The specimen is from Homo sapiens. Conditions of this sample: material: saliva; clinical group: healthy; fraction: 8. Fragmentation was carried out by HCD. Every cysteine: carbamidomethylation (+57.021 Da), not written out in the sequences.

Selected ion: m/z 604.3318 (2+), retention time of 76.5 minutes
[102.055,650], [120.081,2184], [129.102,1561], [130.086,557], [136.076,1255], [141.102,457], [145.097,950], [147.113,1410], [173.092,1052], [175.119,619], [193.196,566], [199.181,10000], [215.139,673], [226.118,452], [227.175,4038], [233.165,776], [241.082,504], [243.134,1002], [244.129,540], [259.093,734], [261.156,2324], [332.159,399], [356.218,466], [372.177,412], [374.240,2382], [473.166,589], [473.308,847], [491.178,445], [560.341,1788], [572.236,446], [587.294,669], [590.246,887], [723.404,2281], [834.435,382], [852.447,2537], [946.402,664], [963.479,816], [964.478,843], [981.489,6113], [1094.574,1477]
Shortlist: {"LLEEYSVLNK": "99%"}
Chemical formula: C55H90N12O18 | Monoisotopic mass: 1206.6496 Da | Mass error: -0.5 ppm | Matched intensity: 80% | Protein match: CAAX prenyl protease 1 homolog (ZMPSTE24, O75844) | Residues: 283-292 | Organism: Homo sapiens | Order not fixed by the main ion series: none
Annotation:
* 102.06 = E immonium
* 129.10 = y1-18
* 130.09 = y1-17
* 136.08 = Y immonium
* 147.11 = y1
* 199.18 = a2
* 215.14 = int(LE-28)
* 227.18 = b2
* 241.08 = int(EE-18)
* 243.13 = int(LE)
* 244.13 = y2-17
* 259.09 = int(EE)
* 261.16 = y2
* 356.22 = b3
* 372.18 = int(LEE)
* 374.24 = y3
* 473.31 = y4
* 560.34 = y5
* 723.40 = y6
* 852.45 = y7
* 963.48 = y8-18
* 964.48 = y8-18 isotope
* 981.49 = y8
* 1094.57 = y9